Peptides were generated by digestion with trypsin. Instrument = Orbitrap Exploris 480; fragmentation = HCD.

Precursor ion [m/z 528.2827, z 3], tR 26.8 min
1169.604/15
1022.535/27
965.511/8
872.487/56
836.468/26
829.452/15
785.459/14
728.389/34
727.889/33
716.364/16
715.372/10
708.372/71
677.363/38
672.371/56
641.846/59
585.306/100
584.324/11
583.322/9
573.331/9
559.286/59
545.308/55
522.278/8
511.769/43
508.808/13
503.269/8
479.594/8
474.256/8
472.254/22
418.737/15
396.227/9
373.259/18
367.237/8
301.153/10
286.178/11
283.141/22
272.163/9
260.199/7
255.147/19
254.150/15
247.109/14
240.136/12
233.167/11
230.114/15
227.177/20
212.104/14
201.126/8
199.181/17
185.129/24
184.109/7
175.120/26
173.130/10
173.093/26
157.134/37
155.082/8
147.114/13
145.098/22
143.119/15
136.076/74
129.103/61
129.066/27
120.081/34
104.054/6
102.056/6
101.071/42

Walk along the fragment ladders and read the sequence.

Precursor m/z = 528.2827, charge = 3+, neutral mass = 1581.826 Da.

y ions: C-terminus first, starting mass water plus a proton (19.018):
y1 175.120: +156.102 = R
y3 373.259: +198.139 = maybe V + V
y5 545.308: +172.049 = a gap (could be D + G, in either order)
y6 708.372: +163.064 = Y
y7 836.468: +128.096 = K
y8 965.511: +129.043 = E
y9 1022.535: +57.024 = G
y10 1169.604: +147.069 = F
The whole peptide (MH+) lies 413.23 above the last y ion, matching a gap, not read here

From a start of one proton (1.007), the b ions read from the N-terminal end:
b? 129.066: +128.059 = a gap (could be Q, or A + G, in either order)
b? 230.114: +101.048 = T
b? 301.153: +71.039 = A

Across the two ladders, b 301.153 to the complement of y 1169.604: 113.08 = L/I

So far the sequence reads (128.059 Da)TALFGEKY(172.049 Da)(198.139 Da)R, with masses in place of the unread parts. L is written for L/I.

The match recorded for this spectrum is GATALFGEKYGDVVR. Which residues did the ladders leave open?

128.059 = GA (calculated 128.059)
172.049 = GD (calculated 172.048)
198.139 = VV (calculated 198.137)
Peptide mass: 1581.815 Da (calculated).

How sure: confident, 99%
Explained peaks:
y1: 175.120
y3: 373.259
y5: 545.308
y6: 708.372
y7: 836.468
y7 2+: 418.737
y8: 965.511
y9: 1022.535
y9 2+: 511.769
y10: 1169.604
y10 2+: 585.306
y11 2+: 641.846
y12 2+: 677.363
y13 2+: 727.889
b2: 129.066
b3: 230.114
b4: 301.153
y8-H2O 2+: 474.256
b3-H2O: 212.104
b4-H2O: 283.141
b5-H2O: 396.227
a2: 101.071
p-H2O 3+: 522.278
int AT-CO: 145.098
int AT-H2O: 155.082
int AT: 173.093
int TAL: 286.178
immonium E: 102.056
immonium F: 120.081
immonium Y: 136.076
y13 2+ isotope: 728.389
Probable second peptide in the scan: ALSLLSPAER, charge 2, m/z 528.81; its peaks: b2 185.129, b3 272.163, y4 472.254, y5 559.286, y6 672.371, y7 785.459, y8 872.487